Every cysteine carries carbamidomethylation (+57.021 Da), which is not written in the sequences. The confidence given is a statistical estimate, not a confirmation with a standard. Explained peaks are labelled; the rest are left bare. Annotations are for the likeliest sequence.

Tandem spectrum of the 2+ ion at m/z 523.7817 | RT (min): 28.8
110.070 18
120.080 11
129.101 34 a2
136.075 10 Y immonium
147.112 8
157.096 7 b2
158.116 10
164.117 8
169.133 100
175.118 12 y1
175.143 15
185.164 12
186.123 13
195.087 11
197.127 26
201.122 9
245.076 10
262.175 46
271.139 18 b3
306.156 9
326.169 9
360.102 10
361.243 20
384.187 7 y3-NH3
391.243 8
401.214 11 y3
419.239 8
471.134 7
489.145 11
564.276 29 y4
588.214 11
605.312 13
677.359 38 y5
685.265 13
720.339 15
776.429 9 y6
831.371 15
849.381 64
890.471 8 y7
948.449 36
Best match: GVNVLYPER
Probability correct: 99%
Other possibilities: none found
Molecular formula: C47H75N13O14
Share of listed intensity explained: 25%
Bonds covered: 6 of 8
Protein: 3-isopropylmalate dehydratase large subunit (leuC, A5FKC6)
Residues the ladder does not order: G1-V2, P7-E8

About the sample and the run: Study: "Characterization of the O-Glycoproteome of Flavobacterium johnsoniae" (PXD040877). Sample from Flavobacterium johnsoniae UW101. Sample details: strain: UW101; material: soluble fraction; extract: SDS-PAGE gel bands, trypsin digest. The peptides result from digestion with trypsin. Acquired on Orbitrap Fusion Lumos.